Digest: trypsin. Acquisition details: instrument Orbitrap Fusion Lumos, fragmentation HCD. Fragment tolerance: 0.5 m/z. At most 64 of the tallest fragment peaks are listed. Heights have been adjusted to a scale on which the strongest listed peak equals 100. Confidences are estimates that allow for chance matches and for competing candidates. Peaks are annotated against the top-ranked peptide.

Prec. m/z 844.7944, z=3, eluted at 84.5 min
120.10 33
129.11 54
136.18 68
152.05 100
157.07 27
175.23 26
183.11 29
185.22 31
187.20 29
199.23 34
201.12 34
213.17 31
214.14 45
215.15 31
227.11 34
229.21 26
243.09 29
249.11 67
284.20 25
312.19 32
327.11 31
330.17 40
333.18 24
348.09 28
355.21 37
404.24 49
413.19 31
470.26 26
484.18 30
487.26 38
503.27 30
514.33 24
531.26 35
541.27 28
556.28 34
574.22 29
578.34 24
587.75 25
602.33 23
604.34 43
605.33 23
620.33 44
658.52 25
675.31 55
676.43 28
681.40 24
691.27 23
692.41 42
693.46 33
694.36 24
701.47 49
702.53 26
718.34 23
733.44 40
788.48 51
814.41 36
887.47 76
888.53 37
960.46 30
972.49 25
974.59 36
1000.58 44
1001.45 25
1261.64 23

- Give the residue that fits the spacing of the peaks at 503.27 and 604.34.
  The peaks are 101.07 apart, matching threonine (T) with residue mass 101.05.

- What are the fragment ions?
  y1-H2O = 129.11, y2-NH3 = 187.20, b2 = 249.11, b3-H2O = 330.17, y3 = 333.18, b3 = 348.09, y4 = 404.24, y5 = 503.27, b9^2 = 531.26, b5 = 578.34, b10^2 = 587.75, y6 = 604.34, y6 iso1 = 605.33, y7 = 675.31, y7 iso1 = 676.43, b6 = 691.27, y8 = 788.48, y9 = 887.47, y9 iso1 = 888.53, y10 = 1000.58, y10 iso1 = 1001.45

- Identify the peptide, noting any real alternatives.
  1. TM[+15.9949]VDDLKNQLGSTIIVLATVAEGK | 0.99

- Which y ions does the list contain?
  y3, y4, y5, y6, y7, y8, y9 and y10.

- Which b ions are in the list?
  b2, b3, b5, b6, b9 and b10.

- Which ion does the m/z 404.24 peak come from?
  Peak m/z 404.24 -> y4: the last 4 residues (AEGK), charge 1+.

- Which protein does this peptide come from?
  Alanine--tRNA ligase (alaS, Q8X3W8), residues 788 to 811.